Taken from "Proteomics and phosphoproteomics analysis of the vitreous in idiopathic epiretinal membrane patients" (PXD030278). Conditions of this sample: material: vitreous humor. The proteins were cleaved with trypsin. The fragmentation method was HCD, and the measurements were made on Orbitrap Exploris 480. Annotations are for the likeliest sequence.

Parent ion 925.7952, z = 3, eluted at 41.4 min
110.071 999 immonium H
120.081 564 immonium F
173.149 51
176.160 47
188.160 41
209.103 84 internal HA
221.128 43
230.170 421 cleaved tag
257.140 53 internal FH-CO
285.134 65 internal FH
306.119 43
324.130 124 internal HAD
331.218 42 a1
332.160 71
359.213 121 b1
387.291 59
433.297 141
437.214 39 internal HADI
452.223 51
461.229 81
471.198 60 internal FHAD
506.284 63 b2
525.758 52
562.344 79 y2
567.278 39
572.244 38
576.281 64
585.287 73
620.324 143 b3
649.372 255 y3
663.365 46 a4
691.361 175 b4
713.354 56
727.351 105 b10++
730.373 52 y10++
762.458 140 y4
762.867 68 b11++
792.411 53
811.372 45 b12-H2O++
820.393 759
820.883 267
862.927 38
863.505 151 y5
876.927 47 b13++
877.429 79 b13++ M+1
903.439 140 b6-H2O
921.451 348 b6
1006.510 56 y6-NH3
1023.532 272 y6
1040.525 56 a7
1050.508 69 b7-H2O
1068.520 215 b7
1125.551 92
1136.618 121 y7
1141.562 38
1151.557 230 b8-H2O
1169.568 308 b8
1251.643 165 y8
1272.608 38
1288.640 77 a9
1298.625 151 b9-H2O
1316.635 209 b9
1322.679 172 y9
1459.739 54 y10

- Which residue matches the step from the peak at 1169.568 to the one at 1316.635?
  Observed difference: 147.067. Matching residue: phenylalanine (F). Residue mass: 147.068.

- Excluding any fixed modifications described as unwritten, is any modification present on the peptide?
  Yes, it bears a TMT 6/10/11-plex tag on the N-terminus, carbamidomethylation on C14, carbamidomethylation on E18 and a TMT 6/10/11-plex tag on K19.

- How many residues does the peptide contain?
  It contains 19 residues.

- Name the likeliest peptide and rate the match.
  (+229.16)-EFNAETFTFHADIC(+57.02)TLSE(+57.02)K(+229.16), 90%

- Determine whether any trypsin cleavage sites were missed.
  None were missed.

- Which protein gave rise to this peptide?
  Albumin (ALB, P02768), residues 525 to 543.

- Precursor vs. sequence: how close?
  Against the calculated m/z of 925.7949, the error is +0.4 ppm.

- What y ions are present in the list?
  y2, y3, y4, y5, y6, y7, y8, y9 and y10.